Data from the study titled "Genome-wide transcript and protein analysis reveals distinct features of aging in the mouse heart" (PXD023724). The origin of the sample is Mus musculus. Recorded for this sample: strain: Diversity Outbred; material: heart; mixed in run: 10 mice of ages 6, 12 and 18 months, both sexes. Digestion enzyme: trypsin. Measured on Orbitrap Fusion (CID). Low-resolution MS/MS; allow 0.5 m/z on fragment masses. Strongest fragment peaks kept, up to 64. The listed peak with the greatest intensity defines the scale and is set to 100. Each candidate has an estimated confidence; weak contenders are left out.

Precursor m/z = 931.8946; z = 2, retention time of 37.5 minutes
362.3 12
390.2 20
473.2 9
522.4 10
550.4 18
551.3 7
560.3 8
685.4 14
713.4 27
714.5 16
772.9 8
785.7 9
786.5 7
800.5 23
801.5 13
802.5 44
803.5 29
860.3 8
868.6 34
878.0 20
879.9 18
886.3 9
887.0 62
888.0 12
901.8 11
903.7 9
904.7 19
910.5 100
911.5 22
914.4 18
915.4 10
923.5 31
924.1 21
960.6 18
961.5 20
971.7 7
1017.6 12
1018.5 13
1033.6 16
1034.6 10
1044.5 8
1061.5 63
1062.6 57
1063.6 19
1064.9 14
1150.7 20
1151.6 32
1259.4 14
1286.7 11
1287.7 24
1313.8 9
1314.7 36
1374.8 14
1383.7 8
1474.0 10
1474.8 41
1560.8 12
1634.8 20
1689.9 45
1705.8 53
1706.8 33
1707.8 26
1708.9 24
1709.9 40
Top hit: [TMT6plex]-C[Carbamidomethyl]C[Carbamidomethyl]YSC[Carbamidomethyl]TPQSWER
Conf.: very strong
Chemical formula: C74[13C]4H116N21[15N]O25S3
Monoisotopic mass: 1861.7749 Da
Error: -0.1 ppm
Bonds covered: 7 of 11
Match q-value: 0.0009
Neutral mass: 1861.775 Da
Residues whose order the peaks leave open: P7-Q8, S9-R12
Fragment matches:
* 1061.5 = b(6)
* 802.5 = y(6)
* 803.5 = y(6) M+1
* 713.4 = b(3)
* 800.5 = b(4)
* 1150.7 = y(9)
* 390.2 = b(1)
* 1063.6 = y(8)
* 960.6 = b(5)
* 550.4 = b(2)
* 714.5 = b(3) M+1
* 685.4 = a(3)
* 801.5 = b(4) M+1
* 362.3 = a(1)
* 1286.7 = b(8)
* 522.4 = a(2)
* 903.7 = y(7)
* 1313.8 = y(10)
* 560.3 = y(4)-NH3
* 551.3 = b(2) M+1